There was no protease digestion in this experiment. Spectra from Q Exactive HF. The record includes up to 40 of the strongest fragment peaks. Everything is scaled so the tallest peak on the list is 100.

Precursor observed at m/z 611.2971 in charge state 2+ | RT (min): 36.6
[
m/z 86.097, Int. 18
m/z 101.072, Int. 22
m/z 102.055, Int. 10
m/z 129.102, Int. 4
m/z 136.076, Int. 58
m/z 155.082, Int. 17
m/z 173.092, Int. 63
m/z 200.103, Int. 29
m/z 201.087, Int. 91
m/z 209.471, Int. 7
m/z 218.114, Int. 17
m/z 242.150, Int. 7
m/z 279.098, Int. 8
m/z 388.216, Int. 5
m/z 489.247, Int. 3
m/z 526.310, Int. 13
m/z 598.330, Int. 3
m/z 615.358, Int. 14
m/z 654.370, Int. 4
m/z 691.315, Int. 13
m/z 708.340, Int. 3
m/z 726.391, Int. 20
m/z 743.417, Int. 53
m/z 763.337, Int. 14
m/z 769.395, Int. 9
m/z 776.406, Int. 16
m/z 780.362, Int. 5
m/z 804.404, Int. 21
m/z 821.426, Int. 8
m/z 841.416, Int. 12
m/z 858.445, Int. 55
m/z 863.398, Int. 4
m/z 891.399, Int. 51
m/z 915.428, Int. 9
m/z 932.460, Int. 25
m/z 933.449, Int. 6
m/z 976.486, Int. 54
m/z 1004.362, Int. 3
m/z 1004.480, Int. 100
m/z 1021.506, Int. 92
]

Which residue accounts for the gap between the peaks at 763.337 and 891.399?
That is a gap of 128.062, so it matches glutamine (Q) (residue mass 128.059).

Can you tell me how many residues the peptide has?
10 residues in total.

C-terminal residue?
A, that is, alanine.

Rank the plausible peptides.
AEYDQRQLQA (confidence 99%)

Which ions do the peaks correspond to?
[(86.097, "L/I immonium"), (101.072, "Q immonium"), (102.055, "E immonium"), (136.076, "Y immonium"), (173.092, "a2"), (200.103, "y2-H2O"), (201.087, "b2"), (218.114, "y2"), (242.150, "internal-QL"), (279.098, "internal-YD"), (526.310, "internal-QRQL"), (598.330, "y5-NH3"), (615.358, "y5"), (726.391, "y6-NH3"), (743.417, "y6"), (763.337, "b6"), (841.416, "y7-NH3"), (858.445, "y7"), (863.398, "a7"), (891.399, "b7"), (976.486, "a8"), (1004.480, "b8"), (1021.506, "y8")]

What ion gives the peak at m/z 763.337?
m/z 763.337 represents b6, namely the first 6 residues (AEYDQR), charge 1+.

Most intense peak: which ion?
The ion b8 accounts for m/z 1004.480: the first 8 residues (AEYDQRQL), charge 1+.

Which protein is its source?
RNA polymerase II elongation factor ELL (ELL, P55199), residues 610 to 619.